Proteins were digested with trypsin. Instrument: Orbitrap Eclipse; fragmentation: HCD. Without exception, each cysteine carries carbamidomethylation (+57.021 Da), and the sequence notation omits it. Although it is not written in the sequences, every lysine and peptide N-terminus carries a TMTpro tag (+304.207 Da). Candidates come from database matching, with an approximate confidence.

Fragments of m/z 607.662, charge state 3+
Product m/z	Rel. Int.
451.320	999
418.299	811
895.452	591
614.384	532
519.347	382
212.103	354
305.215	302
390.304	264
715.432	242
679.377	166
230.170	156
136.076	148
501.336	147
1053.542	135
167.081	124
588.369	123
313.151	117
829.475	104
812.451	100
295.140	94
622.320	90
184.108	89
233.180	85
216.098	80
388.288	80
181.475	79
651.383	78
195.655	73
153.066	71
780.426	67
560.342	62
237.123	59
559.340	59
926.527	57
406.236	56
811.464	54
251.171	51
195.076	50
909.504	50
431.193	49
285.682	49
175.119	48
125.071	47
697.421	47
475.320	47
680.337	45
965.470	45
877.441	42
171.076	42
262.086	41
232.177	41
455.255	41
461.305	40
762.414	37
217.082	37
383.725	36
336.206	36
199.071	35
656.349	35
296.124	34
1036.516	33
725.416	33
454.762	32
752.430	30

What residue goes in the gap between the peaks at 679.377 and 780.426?
The match is threonine (T): gap 101.049, residue mass 101.048.

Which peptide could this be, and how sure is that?
ITCTDPNTYK, probability 0.99

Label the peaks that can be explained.
- 451.320: y1+
- 614.384: y2+
- 715.432: y3+
- 829.475: y4+
- 926.527: y5+
- 418.299: b1+
- 519.347: b2+
- 679.377: b3+
- 780.426: b4+
- 895.452: b5+
- 697.421: y3-H2O+
- 811.464: y4-H2O+
- 812.451: y4-NH3+
- 406.236: y4-H2O++
- 909.504: y5-NH3+
- 454.762: y5-H2O++
- 455.255: y5-NH3++
- 501.336: b2-H2O+
- 762.414: b4-H2O+
- 877.441: b5-H2O+
- 390.304: a1+
- 651.383: a3+
- 752.430: a4+
- 184.108: internal PN-CO
- 199.071: internal TD-H2O
- 212.103: internal PN
- 216.098: internal NT
- 217.082: internal TD
- 262.086: internal TC
- 295.140: internal PNT-H2O
- 313.151: internal PNT
- 136.076: immonium Y
- 305.215: cleaved tag

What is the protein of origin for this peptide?
Aggrecan core protein (Acan, Q61282, Mus musculus), residues 2103 to 2112.

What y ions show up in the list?
y1, y2, y3, y4 and y5.

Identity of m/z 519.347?
The peak at m/z 519.347 is the ion b2+, which here means the first 2 residues (IT), charge 1+.